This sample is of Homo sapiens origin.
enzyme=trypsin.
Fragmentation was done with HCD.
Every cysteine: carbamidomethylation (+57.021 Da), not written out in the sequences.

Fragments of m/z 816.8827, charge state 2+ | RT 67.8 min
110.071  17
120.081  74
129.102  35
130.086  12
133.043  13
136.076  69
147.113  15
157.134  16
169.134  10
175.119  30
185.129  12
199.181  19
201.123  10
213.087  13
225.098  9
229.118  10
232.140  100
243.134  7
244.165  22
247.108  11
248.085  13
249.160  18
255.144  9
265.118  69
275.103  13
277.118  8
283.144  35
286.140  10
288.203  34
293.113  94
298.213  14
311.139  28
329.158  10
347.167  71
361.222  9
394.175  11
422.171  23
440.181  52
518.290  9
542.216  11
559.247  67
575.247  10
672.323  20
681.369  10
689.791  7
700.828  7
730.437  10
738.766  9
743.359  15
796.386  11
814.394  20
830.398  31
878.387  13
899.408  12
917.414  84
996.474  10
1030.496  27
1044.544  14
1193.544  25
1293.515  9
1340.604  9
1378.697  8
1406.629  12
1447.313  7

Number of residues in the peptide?
14 residues in total.

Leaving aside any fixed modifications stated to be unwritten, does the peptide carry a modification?
The answer is yes: deamidation on N12.

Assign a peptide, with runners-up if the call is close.
#1 EYFYISSAIPDN[Deamidated]GR: near certain

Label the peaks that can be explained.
{"y2": 232.140, "b2": 293.113, "imm F": 120.081, "y3": 347.167, "imm Y": 136.076, "a2": 265.118, "y5": 559.247, "b3": 440.181, "int(YF-CO)": 283.144, "y8": 830.398, "y1": 175.119, "int(YF)": 311.139, "b3-H2O": 422.171, "y6": 672.323, "int(AI-CO)": 157.134, "y7": 743.359, "b2-H2O": 275.103, "int(PD)": 213.087, "int(AI)": 185.129, "y5-NH3": 542.216, "int(IS)": 201.123, "y3-H2O": 329.158}